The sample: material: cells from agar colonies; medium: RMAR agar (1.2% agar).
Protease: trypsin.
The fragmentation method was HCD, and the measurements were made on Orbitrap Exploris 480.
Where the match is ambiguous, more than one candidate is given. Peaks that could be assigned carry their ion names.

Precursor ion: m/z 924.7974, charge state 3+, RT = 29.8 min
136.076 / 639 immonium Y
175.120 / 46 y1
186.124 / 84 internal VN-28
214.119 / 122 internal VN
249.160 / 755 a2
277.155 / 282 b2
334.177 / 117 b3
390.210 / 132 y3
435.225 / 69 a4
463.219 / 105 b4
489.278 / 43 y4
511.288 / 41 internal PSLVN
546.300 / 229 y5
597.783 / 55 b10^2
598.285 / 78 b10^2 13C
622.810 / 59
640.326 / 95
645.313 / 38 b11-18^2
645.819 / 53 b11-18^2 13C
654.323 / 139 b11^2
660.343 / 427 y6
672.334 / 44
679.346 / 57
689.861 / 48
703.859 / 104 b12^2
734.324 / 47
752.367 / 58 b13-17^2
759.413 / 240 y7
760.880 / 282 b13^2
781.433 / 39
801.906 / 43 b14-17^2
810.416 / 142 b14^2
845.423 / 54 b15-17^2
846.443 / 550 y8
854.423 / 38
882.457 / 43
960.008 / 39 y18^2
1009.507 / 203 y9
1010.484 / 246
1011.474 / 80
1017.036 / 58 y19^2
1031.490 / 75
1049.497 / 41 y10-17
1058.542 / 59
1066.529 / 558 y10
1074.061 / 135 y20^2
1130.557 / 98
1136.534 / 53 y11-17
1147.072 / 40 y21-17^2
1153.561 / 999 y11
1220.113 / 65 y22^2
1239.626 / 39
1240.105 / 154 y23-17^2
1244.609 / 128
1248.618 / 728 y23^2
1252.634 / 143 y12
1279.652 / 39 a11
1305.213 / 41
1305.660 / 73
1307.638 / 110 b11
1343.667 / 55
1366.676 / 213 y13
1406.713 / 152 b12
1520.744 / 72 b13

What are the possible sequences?
YLGEYNNRPSLVNVSGYSVNGVTNR [almost certain, 99%]

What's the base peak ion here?
Ion y11 is the peak at m/z 1153.561: the last 11 residues (SGYSVNGVTNR), charge 1+.

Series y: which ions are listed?
y1, y3, y4, y5, y6, y7, y8, y9, y10, y11, y12, y13, y18, y19, y20, y22 and y23.

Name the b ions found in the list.
b2, b3, b4, b10, b11, b12, b13 and b14.

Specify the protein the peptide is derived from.
TonB-dependent receptor plug (Celly_0703, F0RBS1, Cellulophaga lytica), residues 504 to 528.